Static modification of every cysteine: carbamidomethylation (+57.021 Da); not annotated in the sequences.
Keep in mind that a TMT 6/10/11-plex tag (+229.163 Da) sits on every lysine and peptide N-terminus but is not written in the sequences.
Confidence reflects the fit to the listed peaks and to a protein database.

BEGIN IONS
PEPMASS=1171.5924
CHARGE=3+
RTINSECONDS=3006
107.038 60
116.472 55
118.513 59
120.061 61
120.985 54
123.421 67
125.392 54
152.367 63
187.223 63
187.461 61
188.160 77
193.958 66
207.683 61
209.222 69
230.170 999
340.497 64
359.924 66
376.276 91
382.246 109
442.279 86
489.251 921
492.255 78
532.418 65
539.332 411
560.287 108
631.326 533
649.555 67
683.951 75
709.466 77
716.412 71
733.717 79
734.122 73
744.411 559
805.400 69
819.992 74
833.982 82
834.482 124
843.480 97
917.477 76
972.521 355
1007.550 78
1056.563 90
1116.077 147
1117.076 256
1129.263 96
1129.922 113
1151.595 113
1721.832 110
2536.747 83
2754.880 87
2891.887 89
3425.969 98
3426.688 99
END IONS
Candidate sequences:
1. SGDAAIVEM(ox)VPGKPM(ox)CVESFSQYPPLGR, 90%
Formula: C148[13C]8H248N36[15N]2O47S3; Theoretical neutral mass: 3511.7555 Da; Precursor error: -0.0 ppm; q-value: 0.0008; Observed mass: 3511.755 Da
Matched peaks:
230.17 → whole tag
442.28 → y(4)
489.25 → b(3)
539.33 → y(5)
560.29 → b(4)
631.33 → b(5)
716.41 → a(6)
744.41 → b(6)
843.48 → b(7)
917.48 → y(8)
972.52 → b(8)
1117.08 → b(17) 2+
1151.60 → y(10)

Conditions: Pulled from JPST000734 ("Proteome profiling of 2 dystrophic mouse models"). Sample: Mus musculus. Conditions of this sample: strain: C57BL/6 background; material: tibialis anterior muscle; health: mixed: healthy and Duchenne muscular dystrophy models; time: 16 weeks of age; multiplexed genotypes: wild type, mdx, mdx52 (3 mice each); fraction: IEF fraction 69. Peptides were produced with trypsin as the protease. Recorded with HCD fragmentation (instrument: Q Exactive).